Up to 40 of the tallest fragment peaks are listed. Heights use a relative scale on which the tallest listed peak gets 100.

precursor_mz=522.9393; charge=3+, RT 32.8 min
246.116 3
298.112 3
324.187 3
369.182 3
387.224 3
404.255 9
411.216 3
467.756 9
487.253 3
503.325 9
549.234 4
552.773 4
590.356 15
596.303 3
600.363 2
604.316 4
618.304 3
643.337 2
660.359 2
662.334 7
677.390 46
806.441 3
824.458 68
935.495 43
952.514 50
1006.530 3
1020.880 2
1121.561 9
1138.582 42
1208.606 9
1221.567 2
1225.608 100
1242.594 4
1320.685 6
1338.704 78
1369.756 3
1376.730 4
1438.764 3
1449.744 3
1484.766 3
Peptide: EVLSWQFSSVTKR
Confidence: 0.99
Alternatives: -
PTMs: none | Elemental formula: C71H111N19O21 | Calculated monoisotopic mass: 1565.8202 Da | Precursor mass error: -15.4 ppm | Share of listed intensity explained: 90% | Cleavages seen: 9 of 12 | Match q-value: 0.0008 | Source protein: Signal transducer and activator of transcription 1-alpha/beta (STAT1, P42224) | Species: Homo sapiens | Neutral mass: 1565.796 Da | Residues the ladder does not order: E1-V2, T11-R13
What each peak is:
246.116 3 unknown
298.112 3 unknown
324.187 3 b3-H2O
369.182 3 unknown
387.224 3 y3-NH3
404.255 9 y3
411.216 3 b4-H2O
467.756 9 y8-H2O++
487.253 3 unknown
503.325 9 y4
549.234 4 internal SWQF
552.773 4 unknown
590.356 15 y5
596.303 3 unknown
600.363 2 unknown
604.316 4 y10-H2O++
618.304 3 unknown
643.337 2 unknown
660.359 2 y6-NH3
662.334 7 unknown
677.390 46 y6
806.441 3 y7-H2O
824.458 68 y7
935.495 43 y8-NH3
952.514 50 y8
1006.530 3 unknown
1020.880 2 unknown
1121.561 9 y9-NH3
1138.582 42 y9
1208.606 9 y10-NH3
1221.567 2 unknown
1225.608 100 y10
1242.594 4 unknown
1320.685 6 y11-H2O
1338.704 78 y11
1369.756 3 unknown
1376.730 4 unknown
1438.764 3 unknown
1449.744 3 unknown
1484.766 3 unknown

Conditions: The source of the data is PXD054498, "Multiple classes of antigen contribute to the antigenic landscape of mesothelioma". The specimen is from Homo sapiens. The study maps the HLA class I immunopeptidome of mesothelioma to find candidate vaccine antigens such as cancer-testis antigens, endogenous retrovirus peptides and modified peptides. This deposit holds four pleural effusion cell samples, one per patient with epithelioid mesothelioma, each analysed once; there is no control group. The peptides went into the measurement without being digested by a protease. The spectra were recorded on Bruker Daltonics timsTOF series.